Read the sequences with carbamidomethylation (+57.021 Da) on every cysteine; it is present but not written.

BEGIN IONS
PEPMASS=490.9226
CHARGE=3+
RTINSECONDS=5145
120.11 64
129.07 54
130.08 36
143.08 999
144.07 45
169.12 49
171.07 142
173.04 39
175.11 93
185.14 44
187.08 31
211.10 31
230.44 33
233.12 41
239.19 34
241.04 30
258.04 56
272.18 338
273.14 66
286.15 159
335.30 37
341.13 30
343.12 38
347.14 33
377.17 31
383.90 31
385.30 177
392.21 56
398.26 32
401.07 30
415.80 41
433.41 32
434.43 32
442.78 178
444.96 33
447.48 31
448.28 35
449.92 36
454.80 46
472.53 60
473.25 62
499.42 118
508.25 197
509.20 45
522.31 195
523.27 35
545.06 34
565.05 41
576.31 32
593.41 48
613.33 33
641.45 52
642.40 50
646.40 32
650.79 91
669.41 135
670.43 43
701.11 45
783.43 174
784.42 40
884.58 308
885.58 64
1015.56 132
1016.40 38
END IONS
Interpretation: GIDGLMTNFHLPR (99%)
Monoisotopic mass: 1469.7449 Da
Error: +0.7 ppm
Matched intensity: 69%
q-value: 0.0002
Neutral mass: 1469.746 Da
Stretches of unproven order: G1-I2
Fragment assignments: a2 (143.08), y2 (272.18), y7 (884.58), y8++ (508.25), y4 (522.31), y7++ (442.78), y3 (385.30), y6 (783.43), b3 (286.15), b2 (171.07), y5 (669.41), y8 (1015.56), y8-H2O++ (499.42), y1 (175.11), y11++ (650.79), y7 isotope (885.58), imm. F (120.11), y6++ (392.21), y10++ (593.41), y8 isotope (1016.40), b4 (343.12), y4 isotope (523.27)

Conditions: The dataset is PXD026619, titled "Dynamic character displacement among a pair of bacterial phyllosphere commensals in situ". Organisms in this study: Rhizobium sp. Leaf68 and Sphingomonas sp. Leaf257. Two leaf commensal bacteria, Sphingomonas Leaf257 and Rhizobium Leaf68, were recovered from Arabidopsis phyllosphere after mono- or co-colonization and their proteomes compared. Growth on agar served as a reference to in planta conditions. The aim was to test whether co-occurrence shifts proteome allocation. Enzyme used for proteolysis: trypsin. Instrument: Orbitrap Fusion (fragmentation by HCD). Fragment m/z values are accurate only to about 0.5.